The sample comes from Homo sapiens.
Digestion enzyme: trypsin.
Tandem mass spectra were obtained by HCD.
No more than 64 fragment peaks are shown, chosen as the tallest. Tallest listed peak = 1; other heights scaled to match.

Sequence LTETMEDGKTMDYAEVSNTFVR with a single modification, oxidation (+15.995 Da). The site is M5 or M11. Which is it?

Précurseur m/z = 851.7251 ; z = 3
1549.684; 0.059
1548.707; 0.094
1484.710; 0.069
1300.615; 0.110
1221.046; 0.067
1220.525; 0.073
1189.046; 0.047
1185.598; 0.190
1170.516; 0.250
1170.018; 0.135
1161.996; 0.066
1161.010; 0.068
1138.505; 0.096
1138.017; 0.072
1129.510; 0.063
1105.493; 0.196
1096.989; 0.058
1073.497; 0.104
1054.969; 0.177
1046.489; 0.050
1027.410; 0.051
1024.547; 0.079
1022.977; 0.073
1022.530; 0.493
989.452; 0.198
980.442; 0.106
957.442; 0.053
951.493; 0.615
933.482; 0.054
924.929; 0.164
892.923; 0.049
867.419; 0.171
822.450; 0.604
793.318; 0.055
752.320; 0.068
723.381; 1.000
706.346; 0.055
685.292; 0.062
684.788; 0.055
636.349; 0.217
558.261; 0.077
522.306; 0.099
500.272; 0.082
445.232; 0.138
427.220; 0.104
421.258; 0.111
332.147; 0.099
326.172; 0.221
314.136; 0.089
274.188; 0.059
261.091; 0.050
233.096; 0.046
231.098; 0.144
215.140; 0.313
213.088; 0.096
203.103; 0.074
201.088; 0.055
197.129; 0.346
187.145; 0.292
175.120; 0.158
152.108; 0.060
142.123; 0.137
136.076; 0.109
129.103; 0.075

Supporting ion data: y15²⁺ at 867.419, y16²⁺ at 924.929 and y17²⁺ at 989.452. Fit: M11, not M5. LTETMEDGKTM[Oxidation]DYAEVSNTFVR, with M11 as the site.

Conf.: high
What each peak is: 136.076 (immonium Y), 175.120 (y1), 187.145 (a2), 197.129 (b2-H2O), 201.088 (AE internal), 203.103 (TE-CO internal), 213.088 (TE-H2O internal), 215.140 (b2), 231.098 (TE internal), 233.096 (TM internal), 261.091 (ME internal), 274.188 (y2), 314.136 (TET-H2O internal), 326.172 (b3-H2O), 332.147 (TET internal), 421.258 (y3), 427.220 (b4-H2O), 445.232 (b4), 522.306 (y4), 558.261 (b5-H2O), 636.349 (y5), 684.788 (b12²⁺), 685.292 (b12²⁺ 13C), 723.381 (y6), 822.450 (y7), 867.419 (y15²⁺), 892.923 (y16-CH4SO²⁺), 924.929 (y16²⁺), 933.482 (y8-H2O), 951.493 (y8), 980.442 (y17-H2O²⁺), 989.452 (y17²⁺), 1022.530 (y9), 1022.977 (y18-CH4SO²⁺), 1054.969 (y18²⁺), 1073.497 (y19-CH4SO²⁺), 1096.989 (y19-NH3²⁺), 1105.493 (y19²⁺), 1138.017 (y20-CH4SO²⁺), 1161.010 (y20-H2O²⁺), 1170.018 (y20²⁺), 1170.516 (y20²⁺ 13C), 1185.598 (y10), 1300.615 (y11), 1484.710 (y13-CH4SO), 1548.707 (y13)